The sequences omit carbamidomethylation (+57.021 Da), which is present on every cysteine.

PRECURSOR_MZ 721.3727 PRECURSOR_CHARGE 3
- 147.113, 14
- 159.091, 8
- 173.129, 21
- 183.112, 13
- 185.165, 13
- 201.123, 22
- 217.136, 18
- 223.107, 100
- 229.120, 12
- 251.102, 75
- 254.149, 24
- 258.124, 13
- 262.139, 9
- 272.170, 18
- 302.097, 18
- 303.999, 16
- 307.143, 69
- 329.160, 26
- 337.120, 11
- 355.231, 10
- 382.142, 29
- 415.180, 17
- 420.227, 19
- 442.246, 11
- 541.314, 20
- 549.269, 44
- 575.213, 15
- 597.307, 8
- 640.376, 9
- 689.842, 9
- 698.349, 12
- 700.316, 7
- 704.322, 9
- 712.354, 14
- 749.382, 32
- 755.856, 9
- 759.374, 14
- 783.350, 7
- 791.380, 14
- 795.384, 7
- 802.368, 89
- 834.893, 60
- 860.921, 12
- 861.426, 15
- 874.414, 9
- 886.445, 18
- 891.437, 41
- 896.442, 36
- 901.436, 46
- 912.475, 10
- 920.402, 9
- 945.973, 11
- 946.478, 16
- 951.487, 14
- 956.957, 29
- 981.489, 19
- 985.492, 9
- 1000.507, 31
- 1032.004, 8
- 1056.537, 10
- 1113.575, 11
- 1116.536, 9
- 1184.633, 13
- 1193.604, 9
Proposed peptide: VTAVALTDSVHNVWHQEAGK (prob. 0.90)
Modifications: none | Chemical formula: C95H148N28O30 | Share of listed intensity explained: 18% | Bond coverage: 6 of 19 | Neutral mass: 2161.096 Da | Order not fixed by the main ion series: L6-G19
Annotation: y1 (147.113), immonium W (159.091), a2 (173.129), b2-18 (183.112), b2 (201.123), b3-18 (254.149), y5-17(2+) (258.124), y14-18(2+) (795.384), y15(2+) (860.921), y15(2+) isotope (861.426), y16(2+) (896.442), y17(2+) (945.973), y17(2+) isotope (946.478), y18(2+) (981.489), y19(2+) (1032.004)
Probable co-eluting peptide: SYMISADMAHAVHPNYLDK (3+, m/z 721.67): b2 (251.102), y2 (262.139), b3 (382.142), y6 (749.382), y7 (886.445), y9 (1056.537), y10 (1193.604)

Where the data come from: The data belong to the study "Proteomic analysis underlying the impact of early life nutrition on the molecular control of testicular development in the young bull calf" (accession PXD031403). Origin (species): Bos taurus. Sample details: material: testes parenchyma. Digestion: trypsin. Run on Q Exactive, fragmented with HCD.